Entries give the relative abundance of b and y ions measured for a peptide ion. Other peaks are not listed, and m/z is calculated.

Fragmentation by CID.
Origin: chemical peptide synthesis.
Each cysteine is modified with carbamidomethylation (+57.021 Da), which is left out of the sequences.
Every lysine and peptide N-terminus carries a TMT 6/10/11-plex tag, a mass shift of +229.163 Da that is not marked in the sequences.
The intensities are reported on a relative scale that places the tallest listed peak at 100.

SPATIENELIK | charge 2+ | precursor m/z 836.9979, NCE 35
317.202 41 b1
376.276 78 y1
414.255 4 b2
485.292 15 b3
487.790 4 y6^2
489.360 37 y2
586.340 30 b4
602.444 44 y3
678.900 19 y10^2
699.424 30 b5
731.486 22 y4
828.466 63 b6
845.529 30 y5
942.509 15 b7
974.572 56 y6
1071.552 37 b8
1087.656 33 y7
1184.636 30 b9
1188.704 22 y8
1259.741 4 y9
1297.720 44 b10
1356.794 100 y10

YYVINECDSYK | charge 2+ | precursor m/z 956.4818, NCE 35
376.276 28 y1
393.234 28 b1
539.339 6 y2
556.297 56 b2
572.761 11 y7^2
626.371 100 y3
655.365 83 b3
741.398 11 y4
768.449 44 b4
882.492 22 b5
901.429 39 y5
1011.535 28 b6
1030.471 17 y6
1144.514 67 y7
1257.598 61 y8
1286.592 72 b8
1356.667 28 y9
1373.625 6 b9
1519.730 22 y10
1536.688 11 b10

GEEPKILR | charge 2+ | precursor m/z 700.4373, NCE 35
287.192 9 b1
288.203 4 y2
401.287 5 y3
416.234 32 b2
428.303 29 y5^2
492.824 29 y6^2
500.297 7 b5^2
545.277 88 b3
556.839 11 b6^2
557.345 12 y7^2
613.381 19 b7^2
758.545 2 y4
855.598 100 y5
984.640 24 y6
999.588 5 b5
1112.672 10 b6
1113.683 9 y7
1225.756 35 b7

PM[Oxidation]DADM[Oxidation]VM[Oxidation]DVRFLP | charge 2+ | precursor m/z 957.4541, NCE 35
532.324 1 y4
589.285 8 b3
627.797 4 y10^2
631.393 27 y5
660.322 1 b4
746.420 2 y6
769.846 2 b11^2
775.349 10 b5
843.380 4 b12^2
893.455 100 y7
899.922 49 b13^2
922.385 2 b6
1021.453 1 b7
1139.559 4 y9
1283.516 10 b9
1325.623 7 y11
1382.584 1 b10

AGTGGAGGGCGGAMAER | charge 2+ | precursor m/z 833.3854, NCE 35
301.207 16 b1
304.162 6 y2
358.229 10 b2
459.276 16 b3
506.239 4 y4
516.298 10 b4
573.319 20 b5
577.276 4 y5
634.298 6 y6
644.357 26 b6
654.775 2 y15^2
683.285 2 y16^2
691.319 13 y7
701.378 20 b7
758.399 18 b8
815.421 100 b9
851.350 25 y8
908.371 10 y9
965.393 14 y10
975.452 17 b10
1022.414 31 y11
1032.473 4 b11
1089.495 7 b12
1093.451 9 y12
1150.473 19 y13
1160.532 22 b13
1207.494 30 y14
1291.572 13 b14
1308.542 11 y15
1362.609 14 b15
1365.563 25 y16
1491.652 30 b16